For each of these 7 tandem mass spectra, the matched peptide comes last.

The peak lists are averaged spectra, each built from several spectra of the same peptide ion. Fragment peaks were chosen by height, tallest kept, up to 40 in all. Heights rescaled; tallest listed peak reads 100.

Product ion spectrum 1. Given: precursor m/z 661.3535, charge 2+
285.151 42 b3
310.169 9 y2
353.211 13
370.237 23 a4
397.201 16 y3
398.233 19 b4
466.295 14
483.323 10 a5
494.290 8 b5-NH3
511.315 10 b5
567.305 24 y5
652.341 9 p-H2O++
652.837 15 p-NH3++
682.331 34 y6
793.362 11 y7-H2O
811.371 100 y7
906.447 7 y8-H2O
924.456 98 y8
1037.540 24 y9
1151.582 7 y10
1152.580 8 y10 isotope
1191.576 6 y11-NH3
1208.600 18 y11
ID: LGNLLEDGLSYK [0.99]
Monoisotopic mass: 1320.6925 Da

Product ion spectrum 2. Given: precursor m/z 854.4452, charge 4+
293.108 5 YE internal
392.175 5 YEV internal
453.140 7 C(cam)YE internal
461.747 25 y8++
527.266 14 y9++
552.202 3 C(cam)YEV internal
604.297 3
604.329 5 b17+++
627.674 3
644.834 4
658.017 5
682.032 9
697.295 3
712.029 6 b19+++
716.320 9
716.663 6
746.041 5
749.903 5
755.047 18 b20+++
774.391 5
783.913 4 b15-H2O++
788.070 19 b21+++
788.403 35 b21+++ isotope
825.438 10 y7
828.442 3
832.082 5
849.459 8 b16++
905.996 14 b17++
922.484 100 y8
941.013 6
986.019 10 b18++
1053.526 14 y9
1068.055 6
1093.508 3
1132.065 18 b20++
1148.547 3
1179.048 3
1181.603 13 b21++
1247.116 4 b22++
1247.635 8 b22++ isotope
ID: LLEHAGVPGHIYPLSLLC(cam)YEVMPPPQQVEK [0.90]
Monoisotopic mass: 3413.7516 Da

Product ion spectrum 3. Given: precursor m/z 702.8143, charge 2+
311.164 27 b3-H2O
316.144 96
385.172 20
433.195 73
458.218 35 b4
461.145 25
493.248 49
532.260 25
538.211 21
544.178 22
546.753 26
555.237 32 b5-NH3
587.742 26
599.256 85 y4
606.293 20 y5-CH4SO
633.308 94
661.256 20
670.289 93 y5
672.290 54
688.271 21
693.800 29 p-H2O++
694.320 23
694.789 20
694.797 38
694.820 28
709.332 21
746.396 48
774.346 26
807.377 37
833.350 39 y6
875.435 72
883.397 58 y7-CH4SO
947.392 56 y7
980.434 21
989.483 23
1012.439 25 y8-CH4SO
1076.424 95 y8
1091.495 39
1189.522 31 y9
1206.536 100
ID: NTLENYAYNM(ox)R [0.99]
Monoisotopic mass: 1403.6140 Da

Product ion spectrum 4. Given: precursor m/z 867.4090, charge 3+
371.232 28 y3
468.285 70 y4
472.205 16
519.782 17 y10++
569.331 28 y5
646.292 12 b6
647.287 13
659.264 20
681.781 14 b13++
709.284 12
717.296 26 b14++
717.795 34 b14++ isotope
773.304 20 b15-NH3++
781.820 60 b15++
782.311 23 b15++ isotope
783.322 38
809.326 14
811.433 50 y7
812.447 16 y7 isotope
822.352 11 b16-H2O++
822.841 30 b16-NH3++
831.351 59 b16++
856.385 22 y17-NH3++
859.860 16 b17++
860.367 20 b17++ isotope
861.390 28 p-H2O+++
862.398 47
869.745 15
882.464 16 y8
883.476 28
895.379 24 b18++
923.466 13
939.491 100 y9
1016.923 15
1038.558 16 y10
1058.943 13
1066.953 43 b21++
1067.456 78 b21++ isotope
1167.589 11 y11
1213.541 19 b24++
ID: NAHPPEPEGFDGNAEVGANQTPPVR [0.90]
Monoisotopic mass: 2599.2051 Da

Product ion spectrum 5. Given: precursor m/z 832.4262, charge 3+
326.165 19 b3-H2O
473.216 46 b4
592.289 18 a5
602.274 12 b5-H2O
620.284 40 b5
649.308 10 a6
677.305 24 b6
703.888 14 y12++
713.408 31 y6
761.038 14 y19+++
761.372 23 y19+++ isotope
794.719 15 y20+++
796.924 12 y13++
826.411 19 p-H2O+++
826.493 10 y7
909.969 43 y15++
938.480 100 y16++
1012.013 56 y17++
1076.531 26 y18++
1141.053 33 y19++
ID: LTEEFGPEWAMQHIIPQVLEK [0.90]
Monoisotopic mass: 2494.2566 Da

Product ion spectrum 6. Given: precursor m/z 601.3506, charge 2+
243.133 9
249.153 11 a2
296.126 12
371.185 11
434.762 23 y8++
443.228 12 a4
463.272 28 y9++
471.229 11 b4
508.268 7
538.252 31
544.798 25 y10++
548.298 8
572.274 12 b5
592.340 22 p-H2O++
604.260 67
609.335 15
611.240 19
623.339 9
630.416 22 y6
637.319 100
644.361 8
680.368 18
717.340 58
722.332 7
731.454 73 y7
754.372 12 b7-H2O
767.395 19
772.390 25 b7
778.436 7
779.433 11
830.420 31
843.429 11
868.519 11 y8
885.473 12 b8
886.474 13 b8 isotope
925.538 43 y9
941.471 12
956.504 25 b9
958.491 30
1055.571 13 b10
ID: LYGHTVTIAVK [0.99]
Monoisotopic mass: 1200.6867 Da

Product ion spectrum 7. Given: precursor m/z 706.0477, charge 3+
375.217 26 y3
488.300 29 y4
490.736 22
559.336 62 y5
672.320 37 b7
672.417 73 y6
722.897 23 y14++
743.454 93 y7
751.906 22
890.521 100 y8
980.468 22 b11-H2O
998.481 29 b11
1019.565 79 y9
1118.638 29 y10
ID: NAITSQGPGTAVEFALALVEK [0.90]
Monoisotopic mass: 2115.1212 Da

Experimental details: The sample was taken from Zea mays. Fragment ions were generated by CID.